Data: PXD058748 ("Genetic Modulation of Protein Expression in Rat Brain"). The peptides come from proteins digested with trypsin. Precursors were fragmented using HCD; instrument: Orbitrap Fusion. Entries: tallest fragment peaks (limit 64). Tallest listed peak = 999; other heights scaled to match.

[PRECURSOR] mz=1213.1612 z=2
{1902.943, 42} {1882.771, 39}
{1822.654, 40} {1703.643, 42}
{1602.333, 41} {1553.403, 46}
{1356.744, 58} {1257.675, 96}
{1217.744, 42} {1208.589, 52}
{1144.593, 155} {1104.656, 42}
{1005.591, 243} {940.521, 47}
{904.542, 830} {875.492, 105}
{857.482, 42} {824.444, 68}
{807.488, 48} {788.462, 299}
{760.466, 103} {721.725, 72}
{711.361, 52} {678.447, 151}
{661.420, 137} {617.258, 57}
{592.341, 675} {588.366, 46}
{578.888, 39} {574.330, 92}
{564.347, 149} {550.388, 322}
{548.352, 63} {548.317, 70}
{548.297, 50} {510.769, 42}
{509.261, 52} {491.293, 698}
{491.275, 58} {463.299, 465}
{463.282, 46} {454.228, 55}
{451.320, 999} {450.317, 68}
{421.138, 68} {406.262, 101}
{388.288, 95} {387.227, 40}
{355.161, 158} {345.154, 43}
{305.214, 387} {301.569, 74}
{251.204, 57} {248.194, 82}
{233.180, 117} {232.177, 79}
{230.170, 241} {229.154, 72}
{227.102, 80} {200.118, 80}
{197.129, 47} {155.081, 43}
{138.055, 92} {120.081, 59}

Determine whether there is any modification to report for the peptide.
Yes. Mods: a TMTpro tag on the N-terminus, oxidation on M6 and a TMTpro tag on K16.

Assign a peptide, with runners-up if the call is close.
{"(tmtpro)-WTPVSM(ox)ADLVTPEQVK(tmtpro)": "90%"}

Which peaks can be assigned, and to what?
| m/z | ion |
|---|---|
| 451.320 | y1 |
| 904.542 | y5 |
| 491.293 | b1 |
| 592.341 | b2 |
| 463.299 | a1 |
| 305.214 | whole tag |
| 550.388 | y2 |
| 788.462 | b4 |
| 1005.591 | y6 |
| 355.161 | int(PEQ) |
| 1144.593 | b8-CH4SO |
| 678.447 | y3 |
| 564.347 | a2 |
| 661.420 | y3-NH3 |
| 875.492 | b5 |
| 760.466 | a4 |
| 1257.675 | b9-CH4SO |
| 574.330 | b2-H2O |
| 227.102 | int(PE) |
| 421.138 | int(SM(ox)AD) |
| 1356.744 | b10-CH4SO |
| 617.258 | int(PVSM(ox)AD) |
| 454.228 | int(PEQV) |
| 1208.589 | b8 |
| 807.488 | y4 |
| 197.129 | int(PV) |
| 1104.656 | y7 |
| 857.482 | b5-H2O |
| 1217.744 | y8 |

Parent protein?
Cyclin-G-associated kinase (Gak, P97874), residues 1243 to 1258.